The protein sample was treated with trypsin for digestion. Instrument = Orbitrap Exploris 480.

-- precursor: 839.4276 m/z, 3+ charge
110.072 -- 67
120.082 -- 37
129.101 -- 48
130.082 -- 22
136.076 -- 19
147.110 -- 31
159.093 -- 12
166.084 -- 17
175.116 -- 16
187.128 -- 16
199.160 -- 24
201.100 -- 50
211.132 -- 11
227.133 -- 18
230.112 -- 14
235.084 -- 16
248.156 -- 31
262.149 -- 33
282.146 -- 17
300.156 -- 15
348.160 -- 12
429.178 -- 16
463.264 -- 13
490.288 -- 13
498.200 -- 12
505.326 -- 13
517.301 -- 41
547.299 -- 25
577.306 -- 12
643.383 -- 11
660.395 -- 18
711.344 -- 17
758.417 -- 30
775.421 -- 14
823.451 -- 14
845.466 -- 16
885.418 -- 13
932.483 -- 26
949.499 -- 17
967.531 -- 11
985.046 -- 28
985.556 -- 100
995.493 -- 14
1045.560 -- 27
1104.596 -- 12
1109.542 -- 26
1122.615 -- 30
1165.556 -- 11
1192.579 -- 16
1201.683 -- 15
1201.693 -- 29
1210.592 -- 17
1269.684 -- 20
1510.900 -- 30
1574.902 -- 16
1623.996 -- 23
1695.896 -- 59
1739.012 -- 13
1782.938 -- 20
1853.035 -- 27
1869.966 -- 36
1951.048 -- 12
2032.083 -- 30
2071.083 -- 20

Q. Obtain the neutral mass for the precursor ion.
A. Neutral mass: 2515.261 Da; formula: (m/z − 1.00728) × 3.

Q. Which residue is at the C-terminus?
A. Lysine (K).

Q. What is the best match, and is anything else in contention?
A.
1) EAVM[Oxidation]SISSPESLFHPIDGILETK (prob. 0.99)

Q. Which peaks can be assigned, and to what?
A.
110.072  imm(H)
120.082  imm(F)
282.146  b3-H2O+
300.156  b3+
348.160  int(M[Oxidation]SI)
429.178  b4-H2O+
490.288  y4+
660.395  y6+
711.344  int(PESLFH)
775.421  y7+
985.556  y9+
1104.596  y10-H2O+
1122.615  y10+
1269.684  y11+
1695.896  y15+
1782.938  y16+
1869.966  y17+

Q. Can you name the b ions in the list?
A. b3.

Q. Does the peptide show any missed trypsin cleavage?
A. The peptide contains none.

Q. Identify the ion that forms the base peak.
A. m/z 985.556 = y9+; the last 9 residues (PIDGILETK), charge 1+.

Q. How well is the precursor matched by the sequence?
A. Calculated m/z: 839.4245; error: +3.7 ppm.